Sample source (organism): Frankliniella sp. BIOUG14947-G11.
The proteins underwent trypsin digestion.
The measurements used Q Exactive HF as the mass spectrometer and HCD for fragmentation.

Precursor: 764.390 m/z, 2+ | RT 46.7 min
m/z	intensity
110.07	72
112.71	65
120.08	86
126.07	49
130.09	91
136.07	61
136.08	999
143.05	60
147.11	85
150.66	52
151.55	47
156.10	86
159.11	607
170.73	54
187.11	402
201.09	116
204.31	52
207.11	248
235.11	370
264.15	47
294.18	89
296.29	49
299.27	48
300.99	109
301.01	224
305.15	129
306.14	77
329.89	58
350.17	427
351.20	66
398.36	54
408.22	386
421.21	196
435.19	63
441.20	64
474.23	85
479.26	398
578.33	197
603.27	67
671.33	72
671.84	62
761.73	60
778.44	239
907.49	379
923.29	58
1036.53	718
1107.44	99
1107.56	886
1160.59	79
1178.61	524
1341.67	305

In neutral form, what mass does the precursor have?
From (m/z − 1.00728) × 2 we get 1526.765 Da.

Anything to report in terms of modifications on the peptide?
Yes, report lactylation on K8.

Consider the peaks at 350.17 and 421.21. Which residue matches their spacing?
A difference of 71.04 is observed; it matches alanine (A), residue mass 71.04.

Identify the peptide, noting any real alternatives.
1. SVYAAEEK[Lactyl]VAGGFK | probable

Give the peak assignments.
m/z 120.08: F immonium
m/z 130.09: y1-NH3
m/z 136.08: Y immonium
m/z 147.11: y1
m/z 159.11: a2
m/z 187.11: b2
m/z 201.09: internal AE
m/z 207.11: internal YA-CO
m/z 235.11: internal YA
m/z 294.18: y2
m/z 306.14: internal YAA
m/z 350.17: b3
m/z 351.20: y3
m/z 408.22: y4
m/z 421.21: b4
m/z 435.19: internal YAAE
m/z 474.23: b5-H2O
m/z 479.26: y5
m/z 578.33: y6
m/z 603.27: b6-H2O
m/z 671.33: y12 2+
m/z 778.44: y7
m/z 907.49: y8
m/z 1036.53: y9
m/z 1107.56: y10
m/z 1160.59: y11-H2O
m/z 1178.61: y11
m/z 1341.67: y12

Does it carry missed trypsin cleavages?
No, none.

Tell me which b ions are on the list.
b2, b3 and b4.

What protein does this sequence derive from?
Cysteine-rich protein 1 (LOC113216250, A0A9C6XW61, Frankliniella occidentalis), residues 17 to 30 (other genes whose proteins hold it: 1).